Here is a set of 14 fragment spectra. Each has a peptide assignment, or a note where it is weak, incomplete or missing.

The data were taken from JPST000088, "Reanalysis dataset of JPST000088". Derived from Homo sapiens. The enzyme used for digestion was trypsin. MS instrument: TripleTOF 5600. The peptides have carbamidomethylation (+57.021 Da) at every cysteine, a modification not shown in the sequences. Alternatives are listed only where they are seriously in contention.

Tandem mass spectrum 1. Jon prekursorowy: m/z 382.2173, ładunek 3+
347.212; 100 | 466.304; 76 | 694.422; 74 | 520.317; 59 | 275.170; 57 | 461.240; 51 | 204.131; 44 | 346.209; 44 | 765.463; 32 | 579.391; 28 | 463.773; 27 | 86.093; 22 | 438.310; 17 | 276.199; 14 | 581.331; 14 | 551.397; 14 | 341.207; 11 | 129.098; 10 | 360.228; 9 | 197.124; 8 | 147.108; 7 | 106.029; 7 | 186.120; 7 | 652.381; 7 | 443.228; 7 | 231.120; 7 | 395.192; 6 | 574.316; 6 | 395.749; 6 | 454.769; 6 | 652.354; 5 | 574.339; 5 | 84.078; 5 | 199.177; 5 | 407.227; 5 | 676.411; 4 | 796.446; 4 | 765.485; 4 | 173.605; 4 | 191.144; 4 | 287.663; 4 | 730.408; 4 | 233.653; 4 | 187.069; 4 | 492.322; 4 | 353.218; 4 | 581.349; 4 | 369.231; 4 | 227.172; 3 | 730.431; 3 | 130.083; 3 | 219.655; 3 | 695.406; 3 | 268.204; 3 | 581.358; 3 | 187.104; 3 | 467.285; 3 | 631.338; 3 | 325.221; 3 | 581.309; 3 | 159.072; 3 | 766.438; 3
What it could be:
  REVSVLEGQK 0.85
  something else 0.15
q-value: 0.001
Fragment annotation:
| m/z | ion |
|---|---|
| 231.12 | y4(2+) |
| 275.17 | y2 |
| 287.66 | y5(2+) |
| 407.23 | b7(2+) |
| 443.23 | y4-H2O |
| 461.24 | y4 |
| 574.32 | y5 |

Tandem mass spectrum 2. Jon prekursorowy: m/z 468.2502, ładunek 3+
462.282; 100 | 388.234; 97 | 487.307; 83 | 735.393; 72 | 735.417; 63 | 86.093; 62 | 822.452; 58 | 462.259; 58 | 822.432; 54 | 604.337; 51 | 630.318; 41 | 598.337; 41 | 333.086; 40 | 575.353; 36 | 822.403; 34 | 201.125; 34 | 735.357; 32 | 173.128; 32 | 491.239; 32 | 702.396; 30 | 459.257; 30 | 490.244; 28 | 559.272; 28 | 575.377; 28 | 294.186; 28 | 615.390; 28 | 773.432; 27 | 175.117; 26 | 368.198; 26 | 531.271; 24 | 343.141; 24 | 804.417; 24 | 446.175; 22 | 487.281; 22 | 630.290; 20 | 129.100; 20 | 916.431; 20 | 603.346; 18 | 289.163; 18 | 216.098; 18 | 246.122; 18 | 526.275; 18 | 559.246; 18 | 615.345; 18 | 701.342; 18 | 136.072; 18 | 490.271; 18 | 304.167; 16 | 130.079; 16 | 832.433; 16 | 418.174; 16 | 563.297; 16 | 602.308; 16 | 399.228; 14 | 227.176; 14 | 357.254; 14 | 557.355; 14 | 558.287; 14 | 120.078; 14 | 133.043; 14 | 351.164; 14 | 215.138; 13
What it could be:
  CGDLLAASQVVNR 0.99
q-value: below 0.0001
Fragment annotation:
| m/z | ion |
|---|---|
| 133.04 | a1 |
| 175.12 | y1 |
| 289.16 | y2 |
| 333.09 | b3 |
| 388.23 | y3 |
| 399.23 | GDLL internal |
| 446.18 | b4 |
| 487.31 | y4 |
| 559.25 | b5 |
| 598.34 | y5-NH3 |
| 630.29 | b6 |
| 701.34 | b7 |
| 702.40 | y6 |
| 773.43 | y7 |
| 916.43 | b9 |

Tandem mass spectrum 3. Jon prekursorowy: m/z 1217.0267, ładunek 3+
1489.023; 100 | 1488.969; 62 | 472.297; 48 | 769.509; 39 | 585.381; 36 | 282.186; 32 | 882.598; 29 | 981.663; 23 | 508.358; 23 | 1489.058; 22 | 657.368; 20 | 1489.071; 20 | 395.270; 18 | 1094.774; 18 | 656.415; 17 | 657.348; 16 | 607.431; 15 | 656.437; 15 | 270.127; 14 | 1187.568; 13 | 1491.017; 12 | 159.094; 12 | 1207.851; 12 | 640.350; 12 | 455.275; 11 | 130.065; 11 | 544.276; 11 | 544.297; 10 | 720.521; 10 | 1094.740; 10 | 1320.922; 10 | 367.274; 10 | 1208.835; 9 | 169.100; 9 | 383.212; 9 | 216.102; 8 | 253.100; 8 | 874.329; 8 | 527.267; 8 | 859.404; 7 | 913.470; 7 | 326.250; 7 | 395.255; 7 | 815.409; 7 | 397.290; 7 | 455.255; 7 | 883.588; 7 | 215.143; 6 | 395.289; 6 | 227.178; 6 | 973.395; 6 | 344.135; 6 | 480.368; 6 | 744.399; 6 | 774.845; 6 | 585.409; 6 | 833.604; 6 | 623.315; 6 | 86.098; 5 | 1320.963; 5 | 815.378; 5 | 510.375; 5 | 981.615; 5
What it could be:
  LTNTNISDAQEMETVWTILPAIILVLIALPSLR 0.90
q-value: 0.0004
Fragment annotation:
| m/z | ion |
|---|---|
| 86.10 | imm. L/I |
| 159.09 | imm. W |
| 215.14 | b2 |
| 282.19 | LPA internal |
| 326.25 | ILV internal |
| 395.27 | ILPA internal |
| 455.26 | y4-NH3 |
| 472.30 | y4 |
| 508.36 | PAIIL internal |
| 544.28 | b5 |
| 585.38 | y5 |
| 656.42 | y6 |
| 657.35 | b6 |
| 744.40 | b7 |
| 769.51 | y7 |
| 859.40 | b8 |
| 882.60 | y8 |
| 981.66 | y9 |
| 1094.74 | y10 |
| 1187.57 | b11 |
| 1320.92 | y12 |
| 1488.97 | y14 |

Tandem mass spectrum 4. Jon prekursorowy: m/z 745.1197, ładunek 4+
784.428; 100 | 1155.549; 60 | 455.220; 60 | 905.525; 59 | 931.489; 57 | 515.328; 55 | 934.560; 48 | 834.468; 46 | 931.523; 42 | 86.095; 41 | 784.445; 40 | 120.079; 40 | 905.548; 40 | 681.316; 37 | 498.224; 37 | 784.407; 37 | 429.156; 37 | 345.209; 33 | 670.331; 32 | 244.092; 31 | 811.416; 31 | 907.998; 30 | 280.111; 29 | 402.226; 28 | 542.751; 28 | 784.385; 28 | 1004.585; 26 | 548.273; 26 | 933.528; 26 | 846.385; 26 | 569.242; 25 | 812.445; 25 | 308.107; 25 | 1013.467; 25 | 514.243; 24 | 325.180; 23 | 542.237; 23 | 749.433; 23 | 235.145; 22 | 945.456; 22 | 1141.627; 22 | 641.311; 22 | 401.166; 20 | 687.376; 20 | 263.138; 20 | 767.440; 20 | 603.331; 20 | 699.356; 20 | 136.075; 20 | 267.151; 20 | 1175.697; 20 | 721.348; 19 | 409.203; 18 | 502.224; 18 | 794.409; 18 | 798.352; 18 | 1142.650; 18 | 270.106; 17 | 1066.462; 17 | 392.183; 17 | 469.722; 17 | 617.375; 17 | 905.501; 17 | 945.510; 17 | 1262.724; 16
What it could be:
  SPQELDQGTGAALCFFNPLFPGDLGPTK 0.90
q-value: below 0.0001
Fragment annotation:
| m/z | ion |
|---|---|
| 86.10 | imm. L/I |
| 120.08 | imm. F |
| 345.21 | y3 |
| 515.33 | y5 |
| 670.33 | y7-NH3 |
| 687.38 | y7 |
| 784.43 | y8 |
| 798.35 | b7 |
| 931.49 | y9 |
| 1013.47 | b10 |
| 1066.46 | b11-H2O |
| 1141.63 | y11 |
| 1155.55 | b12 |

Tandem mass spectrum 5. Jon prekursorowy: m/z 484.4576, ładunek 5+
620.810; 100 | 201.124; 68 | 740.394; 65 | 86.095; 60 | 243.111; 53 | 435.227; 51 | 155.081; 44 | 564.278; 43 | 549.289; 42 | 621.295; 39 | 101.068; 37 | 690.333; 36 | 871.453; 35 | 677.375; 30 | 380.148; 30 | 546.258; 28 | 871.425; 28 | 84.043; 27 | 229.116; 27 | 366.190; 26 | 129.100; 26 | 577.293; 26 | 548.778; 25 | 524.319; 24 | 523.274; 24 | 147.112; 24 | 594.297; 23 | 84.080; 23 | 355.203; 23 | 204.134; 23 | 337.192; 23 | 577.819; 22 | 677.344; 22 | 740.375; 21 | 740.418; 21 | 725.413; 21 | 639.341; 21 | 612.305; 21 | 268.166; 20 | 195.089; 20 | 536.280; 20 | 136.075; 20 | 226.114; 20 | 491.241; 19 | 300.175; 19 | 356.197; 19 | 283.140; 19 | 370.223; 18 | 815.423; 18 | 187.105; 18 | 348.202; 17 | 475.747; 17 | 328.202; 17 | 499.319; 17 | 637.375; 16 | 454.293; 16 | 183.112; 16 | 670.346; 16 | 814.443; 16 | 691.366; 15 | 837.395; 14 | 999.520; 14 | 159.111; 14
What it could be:
  GGQIGLQAPGLSVSGPQGHLESGSGK 0.90
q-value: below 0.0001
Fragment annotation:
| m/z | ion |
|---|---|
| 86.10 | imm. L/I |
| 147.11 | y1 |
| 187.11 | y2-NH3 |
| 204.13 | y2 |
| 243.11 | b3 |
| 268.17 | PGL internal |
| 328.20 | a4 |
| 355.20 | PGLS internal |
| 356.20 | b4 |
| 366.19 | y11(3+) |
| 435.23 | y5 |
| 491.24 | y10-H2O(2+) |
| 546.26 | y6-H2O |
| 548.78 | y11(2+) |
| 564.28 | y6 |
| 577.29 | y12(2+) |
| 620.81 | y13(2+) |
| 670.35 | y14(2+) |
| 677.34 | y7 |
| 725.41 | b8 |
| 871.43 | y9 |
| 871.45 | b19(2+) |

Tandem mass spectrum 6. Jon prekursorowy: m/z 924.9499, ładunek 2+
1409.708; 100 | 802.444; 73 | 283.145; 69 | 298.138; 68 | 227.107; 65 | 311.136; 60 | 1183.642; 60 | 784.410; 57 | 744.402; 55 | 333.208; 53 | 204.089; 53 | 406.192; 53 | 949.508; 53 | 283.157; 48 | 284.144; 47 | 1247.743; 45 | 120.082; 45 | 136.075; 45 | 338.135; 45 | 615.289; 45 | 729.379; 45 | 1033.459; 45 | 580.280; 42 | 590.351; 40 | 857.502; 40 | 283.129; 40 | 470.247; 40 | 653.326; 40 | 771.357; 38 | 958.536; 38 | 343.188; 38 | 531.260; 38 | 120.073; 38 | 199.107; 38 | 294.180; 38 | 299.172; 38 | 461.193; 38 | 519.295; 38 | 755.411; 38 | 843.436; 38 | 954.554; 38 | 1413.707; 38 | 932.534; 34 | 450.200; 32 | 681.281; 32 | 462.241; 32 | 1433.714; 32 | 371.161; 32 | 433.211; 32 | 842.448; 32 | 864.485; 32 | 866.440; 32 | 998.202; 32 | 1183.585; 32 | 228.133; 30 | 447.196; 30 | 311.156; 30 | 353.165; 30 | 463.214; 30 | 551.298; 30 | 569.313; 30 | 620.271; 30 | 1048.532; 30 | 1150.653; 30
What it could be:
  YFEPEAYFPSWVVSK 0.90
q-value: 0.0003
Fragment annotation:
| m/z | ion |
|---|---|
| 120.08 | imm. F |
| 136.08 | imm. Y |
| 283.15 | a2 |
| 311.14 | b2 |
| 333.21 | y3 |
| 802.44 | y7 |
| 949.51 | y8 |
| 1183.59 | y10 |
| 1409.71 | y12 |

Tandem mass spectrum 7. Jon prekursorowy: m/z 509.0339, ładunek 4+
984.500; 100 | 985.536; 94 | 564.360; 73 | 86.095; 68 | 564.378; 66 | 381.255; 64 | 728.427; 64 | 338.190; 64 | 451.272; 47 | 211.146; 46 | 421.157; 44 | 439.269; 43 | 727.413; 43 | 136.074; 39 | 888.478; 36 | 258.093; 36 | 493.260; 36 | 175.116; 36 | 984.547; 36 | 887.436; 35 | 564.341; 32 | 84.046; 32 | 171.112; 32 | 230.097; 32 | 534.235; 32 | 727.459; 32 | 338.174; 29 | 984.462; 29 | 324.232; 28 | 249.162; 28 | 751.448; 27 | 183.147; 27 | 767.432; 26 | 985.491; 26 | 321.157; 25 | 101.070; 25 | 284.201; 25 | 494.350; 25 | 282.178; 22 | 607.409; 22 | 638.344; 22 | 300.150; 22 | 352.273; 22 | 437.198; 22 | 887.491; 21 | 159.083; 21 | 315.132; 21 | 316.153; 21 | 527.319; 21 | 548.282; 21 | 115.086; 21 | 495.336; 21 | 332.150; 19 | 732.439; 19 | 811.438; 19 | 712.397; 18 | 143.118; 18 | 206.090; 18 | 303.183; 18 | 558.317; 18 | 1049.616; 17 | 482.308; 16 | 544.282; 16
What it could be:
  AVLPLLDAQQPCYLLYR 0.99
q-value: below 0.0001
Fragment annotation:
| m/z | ion |
|---|---|
| 84.05 | imm. Q-NH3 |
| 86.10 | imm. L/I |
| 101.07 | imm. Q |
| 136.07 | imm. Y |
| 143.12 | a2 |
| 171.11 | b2 |
| 175.12 | y1 |
| 284.20 | b3 |
| 315.13 | DAQ internal |
| 321.16 | y2-NH3 |
| 381.26 | b4 |
| 421.16 | PCY internal |
| 451.27 | y3 |
| 534.24 | PCYL internal |
| 564.36 | y4 |
| 607.41 | b6 |
| 727.41 | y5 |
| 887.44 | y6 |
| 984.50 | y7 |
| 1049.62 | b10 |

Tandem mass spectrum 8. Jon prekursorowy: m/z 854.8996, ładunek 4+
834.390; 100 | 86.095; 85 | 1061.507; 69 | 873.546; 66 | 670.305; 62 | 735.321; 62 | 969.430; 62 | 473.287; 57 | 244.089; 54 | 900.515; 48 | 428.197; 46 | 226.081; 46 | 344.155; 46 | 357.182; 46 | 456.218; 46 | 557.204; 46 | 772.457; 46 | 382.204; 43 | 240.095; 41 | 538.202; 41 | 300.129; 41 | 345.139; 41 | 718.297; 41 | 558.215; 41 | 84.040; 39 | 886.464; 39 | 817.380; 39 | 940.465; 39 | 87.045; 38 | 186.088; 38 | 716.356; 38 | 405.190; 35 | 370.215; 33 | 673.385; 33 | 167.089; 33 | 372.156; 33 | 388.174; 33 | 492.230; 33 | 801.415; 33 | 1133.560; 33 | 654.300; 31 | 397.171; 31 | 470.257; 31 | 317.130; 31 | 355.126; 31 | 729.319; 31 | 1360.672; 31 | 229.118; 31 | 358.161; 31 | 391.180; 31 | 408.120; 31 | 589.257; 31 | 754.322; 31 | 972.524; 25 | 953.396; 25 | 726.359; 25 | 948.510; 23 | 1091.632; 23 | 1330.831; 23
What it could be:
  QMGQEIGNELDEQNEIIDDLANLVENTDEK 0.60
  something else 0.40
Fragment annotation:
| m/z | ion |
|---|---|
| 86.10 | imm. L/I |
| 317.13 | b3 |
| 357.18 | NEL internal |
| 358.16 | ELD internal |
| 372.16 | EQN internal |
| 391.18 | y3 |
| 492.23 | y4 |
| 557.20 | b5-NH3 |
| 589.26 | y5-NH3 |
| 718.30 | y6-NH3 |
| 735.32 | y6 |
| 834.39 | y7 |
| 969.43 | b9-H2O |
| 1061.51 | y9 |
| 1360.67 | y12 |

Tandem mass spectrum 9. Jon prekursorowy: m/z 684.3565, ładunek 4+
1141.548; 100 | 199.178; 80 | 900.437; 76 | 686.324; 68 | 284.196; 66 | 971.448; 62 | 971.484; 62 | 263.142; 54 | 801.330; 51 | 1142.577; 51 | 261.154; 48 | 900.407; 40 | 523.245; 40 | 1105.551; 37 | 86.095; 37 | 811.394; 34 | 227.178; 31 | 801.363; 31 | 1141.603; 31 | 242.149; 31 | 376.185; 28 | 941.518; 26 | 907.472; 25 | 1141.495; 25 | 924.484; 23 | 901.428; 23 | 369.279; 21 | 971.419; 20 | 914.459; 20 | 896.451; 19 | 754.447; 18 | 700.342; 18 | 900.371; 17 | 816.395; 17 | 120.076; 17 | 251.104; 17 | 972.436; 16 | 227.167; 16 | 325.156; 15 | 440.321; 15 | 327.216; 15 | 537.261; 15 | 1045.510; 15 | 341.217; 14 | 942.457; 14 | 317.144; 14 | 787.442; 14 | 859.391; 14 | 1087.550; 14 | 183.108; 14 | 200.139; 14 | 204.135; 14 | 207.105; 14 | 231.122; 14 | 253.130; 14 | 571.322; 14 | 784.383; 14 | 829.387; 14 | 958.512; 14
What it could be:
  WTMPHCVLTLKLIGLAVDYFDGGK 0.90
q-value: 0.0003
Fragment annotation:
| m/z | ion |
|---|---|
| 86.10 | imm. L/I |
| 204.14 | y2 |
| 242.15 | GLA internal |
| 261.15 | y3 |
| 284.20 | LIG internal |
| 341.22 | GLAV internal |
| 376.19 | y4 |
| 523.25 | y5 |
| 686.32 | y6 |
| 801.33 | y7 |
| 900.41 | y8 |
| 971.45 | y9 |
| 1141.55 | y11 |

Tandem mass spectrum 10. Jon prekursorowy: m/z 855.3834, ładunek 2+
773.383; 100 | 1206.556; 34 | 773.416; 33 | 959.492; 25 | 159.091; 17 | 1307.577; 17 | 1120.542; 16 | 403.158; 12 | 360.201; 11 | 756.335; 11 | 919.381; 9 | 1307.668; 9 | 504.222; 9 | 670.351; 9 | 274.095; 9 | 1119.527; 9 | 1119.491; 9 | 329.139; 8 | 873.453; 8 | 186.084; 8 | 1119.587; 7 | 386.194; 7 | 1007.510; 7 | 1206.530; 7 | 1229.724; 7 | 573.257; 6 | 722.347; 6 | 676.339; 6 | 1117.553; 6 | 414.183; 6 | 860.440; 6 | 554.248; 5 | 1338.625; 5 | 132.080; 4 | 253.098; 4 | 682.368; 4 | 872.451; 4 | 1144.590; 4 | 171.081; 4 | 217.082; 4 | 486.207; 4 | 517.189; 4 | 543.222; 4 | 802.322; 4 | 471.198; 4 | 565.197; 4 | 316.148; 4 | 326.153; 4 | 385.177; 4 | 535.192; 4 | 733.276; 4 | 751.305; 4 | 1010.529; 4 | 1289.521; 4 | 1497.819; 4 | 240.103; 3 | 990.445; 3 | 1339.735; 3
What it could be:
  TDWTSCSVPCGVGQR 0.99
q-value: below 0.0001
Fragment annotation:
| m/z | ion |
|---|---|
| 159.09 | imm. W |
| 217.08 | b2 |
| 360.20 | y3 |
| 403.16 | b3 |
| 414.18 | VPCG internal |
| 486.21 | b4-H2O |
| 733.28 | b6-H2O |
| 756.34 | y7-NH3 |
| 773.38 | y7 |
| 872.45 | y8 |
| 959.49 | y9 |
| 1119.49 | y10 |
| 1206.53 | y11 |
| 1307.58 | y12 |

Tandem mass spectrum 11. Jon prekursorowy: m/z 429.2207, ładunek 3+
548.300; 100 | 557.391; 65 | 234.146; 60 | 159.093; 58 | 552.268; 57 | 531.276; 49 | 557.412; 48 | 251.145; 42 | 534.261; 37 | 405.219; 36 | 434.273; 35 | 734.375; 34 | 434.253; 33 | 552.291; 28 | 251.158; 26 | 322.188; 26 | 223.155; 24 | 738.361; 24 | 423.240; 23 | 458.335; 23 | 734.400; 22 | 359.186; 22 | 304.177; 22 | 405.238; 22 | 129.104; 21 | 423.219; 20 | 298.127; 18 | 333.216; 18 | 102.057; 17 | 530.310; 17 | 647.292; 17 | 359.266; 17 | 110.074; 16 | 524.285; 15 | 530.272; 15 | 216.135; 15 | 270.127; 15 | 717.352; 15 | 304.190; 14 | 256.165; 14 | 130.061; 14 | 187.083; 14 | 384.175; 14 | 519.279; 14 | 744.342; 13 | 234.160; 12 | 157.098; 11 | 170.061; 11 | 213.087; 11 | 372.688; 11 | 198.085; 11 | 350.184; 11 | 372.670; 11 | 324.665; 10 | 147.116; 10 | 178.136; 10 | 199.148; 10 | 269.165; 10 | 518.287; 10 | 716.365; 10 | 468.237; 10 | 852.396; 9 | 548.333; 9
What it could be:
  HLATEWNTVSK 0.99
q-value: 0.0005
Fragment annotation:
| m/z | ion |
|---|---|
| 110.07 | imm. H |
| 159.09 | imm. W |
| 216.14 | y2-H2O |
| 223.16 | a2 |
| 234.15 | y2 |
| 251.15 | b2 |
| 304.18 | b3-H2O |
| 322.19 | b3 |
| 333.22 | y3 |
| 359.19 | y6-NH3(2+) |
| 405.22 | b4-H2O |
| 423.22 | prec-H2O(3+) |
| 423.24 | b4 |
| 434.25 | y4 |
| 531.28 | y5-NH3 |
| 534.26 | b5-H2O |
| 548.30 | y5 |
| 552.27 | b5 |
| 716.37 | y6-H2O |
| 717.35 | y6-NH3 |
| 734.38 | y6 |
| 738.36 | b6 |
| 852.40 | b7 |

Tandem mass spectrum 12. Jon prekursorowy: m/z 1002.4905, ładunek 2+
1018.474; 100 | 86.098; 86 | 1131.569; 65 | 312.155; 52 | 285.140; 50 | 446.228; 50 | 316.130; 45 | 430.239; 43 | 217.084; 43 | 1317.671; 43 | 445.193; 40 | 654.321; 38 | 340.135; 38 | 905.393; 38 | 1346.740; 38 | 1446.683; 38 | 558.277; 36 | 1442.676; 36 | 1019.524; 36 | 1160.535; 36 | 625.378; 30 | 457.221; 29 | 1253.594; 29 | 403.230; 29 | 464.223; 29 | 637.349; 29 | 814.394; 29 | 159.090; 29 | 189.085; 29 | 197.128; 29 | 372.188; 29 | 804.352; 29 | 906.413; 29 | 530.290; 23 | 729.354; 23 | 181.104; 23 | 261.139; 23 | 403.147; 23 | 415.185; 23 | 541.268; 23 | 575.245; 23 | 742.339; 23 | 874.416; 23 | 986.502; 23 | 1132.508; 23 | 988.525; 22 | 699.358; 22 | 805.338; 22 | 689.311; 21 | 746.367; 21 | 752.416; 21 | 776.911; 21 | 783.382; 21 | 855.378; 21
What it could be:
  DTLDIEWLLTDNEGNQK 0.99
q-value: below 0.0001
Fragment annotation:
| m/z | ion |
|---|---|
| 86.10 | imm. L/I |
| 159.09 | imm. W |
| 189.09 | a2 |
| 217.08 | b2 |
| 312.16 | b3-H2O |
| 316.13 | EW internal |
| 372.19 | y3-NH3 |
| 445.19 | b4 |
| 446.23 | y4 |
| 558.28 | b5 |
| 689.31 | y6 |
| 804.35 | y7 |
| 855.38 | b7-H2O |
| 905.39 | y8 |
| 986.50 | b8 |
| 1018.47 | y9 |
| 1131.57 | y10 |
| 1446.68 | y12 |

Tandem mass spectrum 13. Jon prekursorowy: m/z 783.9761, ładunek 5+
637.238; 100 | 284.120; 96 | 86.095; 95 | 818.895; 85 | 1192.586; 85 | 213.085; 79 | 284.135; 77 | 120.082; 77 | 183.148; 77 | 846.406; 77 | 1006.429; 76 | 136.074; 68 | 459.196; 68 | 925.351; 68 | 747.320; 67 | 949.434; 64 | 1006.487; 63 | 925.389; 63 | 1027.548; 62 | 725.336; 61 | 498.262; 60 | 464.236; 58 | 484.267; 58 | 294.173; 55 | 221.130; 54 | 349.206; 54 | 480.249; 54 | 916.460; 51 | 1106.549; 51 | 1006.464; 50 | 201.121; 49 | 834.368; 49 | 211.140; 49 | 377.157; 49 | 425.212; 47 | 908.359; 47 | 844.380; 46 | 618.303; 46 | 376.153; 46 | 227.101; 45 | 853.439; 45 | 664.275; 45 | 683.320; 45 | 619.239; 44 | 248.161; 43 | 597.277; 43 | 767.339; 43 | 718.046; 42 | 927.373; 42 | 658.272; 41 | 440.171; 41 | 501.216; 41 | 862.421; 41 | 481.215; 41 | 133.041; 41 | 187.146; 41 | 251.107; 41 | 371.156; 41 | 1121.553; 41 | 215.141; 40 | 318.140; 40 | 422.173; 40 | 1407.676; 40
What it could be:
  KCPDYTCPITFSSPADITILLDGSASVGSHNFDTTK 0.90
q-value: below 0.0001
Fragment annotation:
| m/z | ion |
|---|---|
| 86.10 | imm. L/I |
| 120.08 | imm. F |
| 136.07 | imm. Y |
| 248.16 | y2 |
| 251.11 | b4(2+) |
| 349.21 | y3 |
| 371.16 | SPAD internal |
| 376.15 | PDY internal |
| 464.24 | y4 |
| 501.22 | b4 |
| 664.28 | b5 |
| 725.34 | y6 |
| 747.32 | b6-H2O |
| 844.38 | y7-H2O |
| 862.42 | y7 |
| 925.35 | b7 |
| 949.43 | y8 |
| 1006.46 | y9 |
| 1407.68 | y14 |

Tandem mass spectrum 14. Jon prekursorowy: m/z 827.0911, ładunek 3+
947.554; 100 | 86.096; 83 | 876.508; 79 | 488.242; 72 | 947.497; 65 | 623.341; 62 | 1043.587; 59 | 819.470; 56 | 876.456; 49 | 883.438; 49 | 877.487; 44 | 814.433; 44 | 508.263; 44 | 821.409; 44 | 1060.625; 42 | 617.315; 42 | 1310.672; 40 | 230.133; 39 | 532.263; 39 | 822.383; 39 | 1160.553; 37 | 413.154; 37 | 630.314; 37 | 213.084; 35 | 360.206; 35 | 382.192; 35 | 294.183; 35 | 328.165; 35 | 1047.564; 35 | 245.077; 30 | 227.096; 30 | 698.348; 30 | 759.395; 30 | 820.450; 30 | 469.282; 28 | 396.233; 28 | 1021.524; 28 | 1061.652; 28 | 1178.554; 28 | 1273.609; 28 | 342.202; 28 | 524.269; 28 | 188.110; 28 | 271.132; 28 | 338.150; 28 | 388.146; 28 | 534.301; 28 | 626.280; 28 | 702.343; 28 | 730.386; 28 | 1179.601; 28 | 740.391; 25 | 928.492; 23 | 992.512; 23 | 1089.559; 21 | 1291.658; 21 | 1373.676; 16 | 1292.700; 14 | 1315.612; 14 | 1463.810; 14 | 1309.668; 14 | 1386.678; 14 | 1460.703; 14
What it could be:
  GKLIYLMGDSTIRQWMEYFK 0.90
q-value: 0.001
Fragment annotation:
| m/z | ion |
|---|---|
| 86.10 | imm. L/I |
| 294.18 | y2 |
| 821.41 | prec-NH3(3+) |
| 822.38 | y13-NH3(2+) |
| 876.51 | b8 |
| 947.50 | b16(2+) |
| 1292.70 | b12 |